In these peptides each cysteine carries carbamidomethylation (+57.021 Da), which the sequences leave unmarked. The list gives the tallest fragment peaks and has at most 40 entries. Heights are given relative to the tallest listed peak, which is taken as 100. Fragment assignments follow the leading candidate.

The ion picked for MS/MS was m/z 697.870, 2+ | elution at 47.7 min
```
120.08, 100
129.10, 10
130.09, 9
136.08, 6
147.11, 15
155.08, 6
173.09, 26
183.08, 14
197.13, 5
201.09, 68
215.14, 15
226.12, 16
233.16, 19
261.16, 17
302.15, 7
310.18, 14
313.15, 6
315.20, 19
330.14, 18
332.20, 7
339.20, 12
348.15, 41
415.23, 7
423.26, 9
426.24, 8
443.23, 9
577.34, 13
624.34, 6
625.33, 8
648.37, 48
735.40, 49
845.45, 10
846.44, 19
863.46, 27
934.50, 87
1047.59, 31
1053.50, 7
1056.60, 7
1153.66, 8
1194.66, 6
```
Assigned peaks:
120.08  imm. F
129.10  y(1)-18
130.09  y(1)-17
136.08  imm. Y
147.11  y(1)
173.09  a(2)
183.08  b(2)-18
201.09  b(2)
226.12  int. PQ
233.16  int. FL-28
261.16  int. FL
310.18  y(2)
313.15  int. QSP
330.14  b(3)-18
332.20  int. AFL
339.20  int. PQL
348.15  b(3)
423.26  y(3)
426.24  int. SPQL
443.23  b(4)-18
624.34  y(11)-18^2
648.37  y(5)
735.40  y(6)
845.45  y(7)-18
846.44  y(7)-17
863.46  y(7)
934.50  y(8)
1047.59  y(9)
1194.66  y(10)
Plausible peptides: {"EAFLAQSPQLYK": "99%"}
Formula: C65H99N15O19; Theoretical neutral mass: 1393.7242 Da; Cleavages seen: 9 of 11; Residues whose order the peaks leave open: E1-A2, P8-Q9

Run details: The sample: organism: Metallosphaera javensis and Candidatus Micrarchaeota ARM-1; material: whole cells; treatment: co-culture with symbiont ARM-1. The proteins underwent trypsin digestion. Note that the data were acquired on Orbitrap Exploris 480 with HCD fragmentation.